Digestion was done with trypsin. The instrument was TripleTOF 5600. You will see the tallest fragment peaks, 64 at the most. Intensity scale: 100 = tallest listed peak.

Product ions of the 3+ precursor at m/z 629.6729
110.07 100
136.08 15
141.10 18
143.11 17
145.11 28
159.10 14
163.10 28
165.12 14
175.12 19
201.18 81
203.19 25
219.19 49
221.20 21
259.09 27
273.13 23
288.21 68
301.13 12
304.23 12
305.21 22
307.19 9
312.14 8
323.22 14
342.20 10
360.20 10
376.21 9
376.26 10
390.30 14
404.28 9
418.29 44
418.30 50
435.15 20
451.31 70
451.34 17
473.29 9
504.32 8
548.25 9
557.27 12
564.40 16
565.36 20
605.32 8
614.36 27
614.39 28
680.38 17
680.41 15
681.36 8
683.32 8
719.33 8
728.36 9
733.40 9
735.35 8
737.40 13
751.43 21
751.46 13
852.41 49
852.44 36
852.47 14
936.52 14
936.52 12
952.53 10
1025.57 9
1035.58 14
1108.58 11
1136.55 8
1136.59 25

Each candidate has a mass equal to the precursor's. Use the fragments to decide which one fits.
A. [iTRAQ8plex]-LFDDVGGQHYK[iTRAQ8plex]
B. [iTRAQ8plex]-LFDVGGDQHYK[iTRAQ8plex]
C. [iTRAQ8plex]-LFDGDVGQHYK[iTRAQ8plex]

Answer: C
Match counts for b and y ions: 8 for A, 8 for B and 11 for C.

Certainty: very strong
Peak identities: 110.07: imm(H), 451.31: y1, 418.30: b1, 852.44: b5, 614.39: y2, 1136.59: b8, 305.21: intact tag, 751.43: y3, 435.15: int(FDGD), 565.36: b2, 680.38: b3, 136.08: imm(Y), 390.30: a1, 1035.58: y6, 737.40: b4, 936.52: y5, 1108.58: a8, 735.35: y10(2+)